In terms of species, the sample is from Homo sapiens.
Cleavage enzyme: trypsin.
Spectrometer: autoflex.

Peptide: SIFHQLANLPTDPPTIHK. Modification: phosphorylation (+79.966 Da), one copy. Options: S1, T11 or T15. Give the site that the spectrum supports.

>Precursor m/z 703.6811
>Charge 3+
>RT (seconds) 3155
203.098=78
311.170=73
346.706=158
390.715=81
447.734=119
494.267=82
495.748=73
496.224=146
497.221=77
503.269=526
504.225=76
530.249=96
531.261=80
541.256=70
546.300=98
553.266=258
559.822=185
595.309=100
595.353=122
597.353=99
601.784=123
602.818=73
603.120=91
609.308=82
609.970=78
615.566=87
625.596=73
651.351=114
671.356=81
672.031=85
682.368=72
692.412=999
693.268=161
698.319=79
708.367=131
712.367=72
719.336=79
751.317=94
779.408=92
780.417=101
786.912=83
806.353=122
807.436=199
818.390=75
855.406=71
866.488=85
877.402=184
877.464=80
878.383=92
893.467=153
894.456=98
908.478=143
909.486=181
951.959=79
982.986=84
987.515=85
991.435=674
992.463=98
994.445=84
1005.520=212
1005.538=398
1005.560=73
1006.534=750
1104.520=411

The modified residue is S1: S(+79.97)IFHQLANLPTDPPTIHK. Localization to S1 is in line with y9²⁺ at 503.269, b8 at 991.435 and b9 at 1104.520; localization to T11 is not. There is a fit between y9²⁺ at 503.269, y6 at 692.412 and b8 at 991.435 and S1, and none between y9²⁺ at 503.269, y6 at 692.412 and b8 at 991.435 and T15.

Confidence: 99%
Interpreted peaks: 595.35 y5, 692.41 y6, 346.71 y6²⁺, 807.44 y7, 908.48 y8, 1005.54 y9, 503.27 y9²⁺, 559.82 y10²⁺, 693.27 b5, 806.35 b6, 877.40 b7, 991.44 b8, 496.22 b8²⁺, 1104.52 b9, 987.52 y9-H2O, 494.27 y9-H2O²⁺, 595.31 b5-H3PO4, 779.41 b7-H3PO4, 893.47 b8-H3PO4, 1006.53 b9-H3PO4, 602.82 b11-H3PO4²⁺, 546.30 internal PPTIH